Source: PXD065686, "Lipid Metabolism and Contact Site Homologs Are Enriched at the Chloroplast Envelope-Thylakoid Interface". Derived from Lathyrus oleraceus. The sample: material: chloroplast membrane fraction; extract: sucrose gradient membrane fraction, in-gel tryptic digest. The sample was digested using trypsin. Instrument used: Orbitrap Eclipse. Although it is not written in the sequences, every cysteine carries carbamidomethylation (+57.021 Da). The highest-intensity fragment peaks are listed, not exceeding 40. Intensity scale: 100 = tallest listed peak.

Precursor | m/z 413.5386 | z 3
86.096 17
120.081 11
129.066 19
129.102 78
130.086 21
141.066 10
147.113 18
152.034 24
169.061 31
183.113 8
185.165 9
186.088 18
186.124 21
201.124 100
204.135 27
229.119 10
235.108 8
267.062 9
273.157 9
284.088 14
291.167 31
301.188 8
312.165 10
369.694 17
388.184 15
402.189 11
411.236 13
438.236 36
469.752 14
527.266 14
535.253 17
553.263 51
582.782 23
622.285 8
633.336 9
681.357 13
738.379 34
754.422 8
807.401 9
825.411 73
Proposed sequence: GQDLSGKDFSGK (near certain)
Precursor mass error: +0.1 ppm; Matched intensity: 84%; Cleavages seen: 10 of 11; Source protein: Thylakoid lumenal 15 kDa protein 1, chloroplastic (KIW84_053625, A0A9D4WT81); Protein's organism: Pisum sativum; Precursor neutral mass: 1237.594 Da; Order not shown by the fragments: G1-Q2
Assigned peaks: 86.096 -> imm L/I | 120.081 -> imm F | 129.102 -> y1-H2O+ | 130.086 -> y1-NH3+ | 147.113 -> y1+ | 169.061 -> b2-NH3+ | 183.113 -> internal LS-H2O | 186.088 -> b2+ | 186.124 -> y2-H2O+ | 201.124 -> internal LS | 204.135 -> y2+ | 229.119 -> internal DL | 235.108 -> internal FS | 273.157 -> y3-H2O+ | 284.088 -> b3-NH3+ | 291.167 -> y3+ | 369.694 -> y7++ | 388.184 -> internal SGKD | 438.236 -> y4+ | 469.752 -> y9++ | 527.266 -> y10++ | 535.253 -> y5-H2O+ | 553.263 -> y5+ | 582.782 -> y11-NH3++ | 681.357 -> y6+ | 738.379 -> y7+ | 807.401 -> y8-H2O+ | 825.411 -> y8+